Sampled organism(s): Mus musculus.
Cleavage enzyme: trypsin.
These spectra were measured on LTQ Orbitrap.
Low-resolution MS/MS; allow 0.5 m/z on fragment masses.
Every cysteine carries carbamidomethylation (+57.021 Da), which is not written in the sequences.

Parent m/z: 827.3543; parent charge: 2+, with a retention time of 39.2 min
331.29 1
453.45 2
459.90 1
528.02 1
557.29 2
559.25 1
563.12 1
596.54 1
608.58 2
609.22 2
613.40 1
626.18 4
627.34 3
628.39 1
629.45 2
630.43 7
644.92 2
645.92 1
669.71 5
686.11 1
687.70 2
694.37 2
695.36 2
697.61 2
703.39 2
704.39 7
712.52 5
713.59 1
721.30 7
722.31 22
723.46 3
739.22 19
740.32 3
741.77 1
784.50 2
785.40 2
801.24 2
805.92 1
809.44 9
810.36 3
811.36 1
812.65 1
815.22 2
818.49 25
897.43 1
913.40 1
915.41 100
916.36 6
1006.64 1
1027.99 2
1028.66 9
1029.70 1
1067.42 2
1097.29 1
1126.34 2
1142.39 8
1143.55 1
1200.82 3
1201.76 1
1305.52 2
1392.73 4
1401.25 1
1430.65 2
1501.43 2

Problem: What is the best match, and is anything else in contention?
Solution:
1. CTSYNIPCTSDMAK[+6.0201]: 99%

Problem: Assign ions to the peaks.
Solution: 609.22 b5-17; 626.18 b5; 721.30 b6-18; 722.31 b6-17; 723.46 b6-17+i; 739.22 b6; 740.32 b6+i; 801.24 y7-17; 915.41 y8; 916.36 y8+i; 1028.66 y9; 1029.70 y9+i; 1142.39 y10; 1143.55 y10+i; 1305.52 y11; 1392.73 y12; 1501.43 b13

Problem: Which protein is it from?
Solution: SEC24 homolog C, COPII coat complex component (Sec24c, G3X972), residues 378 to 391.

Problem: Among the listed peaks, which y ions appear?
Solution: y8, y9, y10, y11 and y12.

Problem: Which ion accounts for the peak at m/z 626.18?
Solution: Identity of m/z 626.18: b5 - the first 5 residues (CTSYN), charge 1+.

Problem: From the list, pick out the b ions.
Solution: b5, b6 and b13.